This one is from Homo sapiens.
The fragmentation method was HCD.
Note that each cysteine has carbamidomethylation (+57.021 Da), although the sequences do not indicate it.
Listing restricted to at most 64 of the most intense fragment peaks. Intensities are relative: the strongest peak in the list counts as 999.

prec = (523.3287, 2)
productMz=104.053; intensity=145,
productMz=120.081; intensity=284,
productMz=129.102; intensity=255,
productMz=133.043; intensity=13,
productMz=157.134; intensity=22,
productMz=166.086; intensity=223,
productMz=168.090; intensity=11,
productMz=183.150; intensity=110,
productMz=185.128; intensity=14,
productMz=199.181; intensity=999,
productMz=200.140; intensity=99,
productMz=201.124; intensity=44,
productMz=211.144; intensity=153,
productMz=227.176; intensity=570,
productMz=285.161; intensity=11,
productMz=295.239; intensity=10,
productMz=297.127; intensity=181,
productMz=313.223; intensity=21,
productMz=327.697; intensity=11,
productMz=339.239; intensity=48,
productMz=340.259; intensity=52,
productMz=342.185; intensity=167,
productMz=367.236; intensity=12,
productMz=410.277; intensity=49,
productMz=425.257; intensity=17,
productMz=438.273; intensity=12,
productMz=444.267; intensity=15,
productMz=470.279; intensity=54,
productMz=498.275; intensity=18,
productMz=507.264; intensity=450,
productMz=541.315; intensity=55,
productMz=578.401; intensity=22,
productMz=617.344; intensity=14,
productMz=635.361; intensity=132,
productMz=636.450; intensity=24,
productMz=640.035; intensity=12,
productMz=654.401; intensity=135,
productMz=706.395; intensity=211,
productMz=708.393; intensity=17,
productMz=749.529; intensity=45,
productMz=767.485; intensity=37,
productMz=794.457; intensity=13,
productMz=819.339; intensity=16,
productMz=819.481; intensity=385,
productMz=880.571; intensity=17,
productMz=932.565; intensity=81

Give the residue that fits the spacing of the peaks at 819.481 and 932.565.
Taking the difference yields 113.084, in agreement with leucine or isoleucine (L/I), residue mass 113.084.

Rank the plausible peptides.
1) ILIAKPIMF | near certain, 99%

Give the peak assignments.
199.181 (a_2) | 227.176 (b_2) | 507.264 (y_4) | 819.481 (y_7) | 120.081 (imm(F)) | 166.086 (y_1) | 706.395 (y_6) | 297.127 (y_2) | 342.185 (internal PIM) | 211.144 (internal PI) | 104.053 (imm(M)) | 635.361 (y_5) | 183.150 (internal PI-CO) | 200.140 (internal AK) | 932.565 (y_8) | 470.279 (internal KPIM) | 340.259 (b_3) | 410.277 (internal IAKP) | 339.239 (internal KPI) | 749.529 (b_7) | 636.450 (b_6) | 157.134 (internal IA-CO) | 313.223 (internal IAK) | 880.571 (b_8) | 185.128 (internal IA)

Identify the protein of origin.
Ras GTPase-activating protein-binding protein 2 (G3BP2, Q9UN86), residues 388 to 396.

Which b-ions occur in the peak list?
b2, b3, b6, b7 and b8.

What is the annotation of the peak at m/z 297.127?
What appears at m/z 297.127 is y_2, namely the last 2 residues (MF), charge 1+.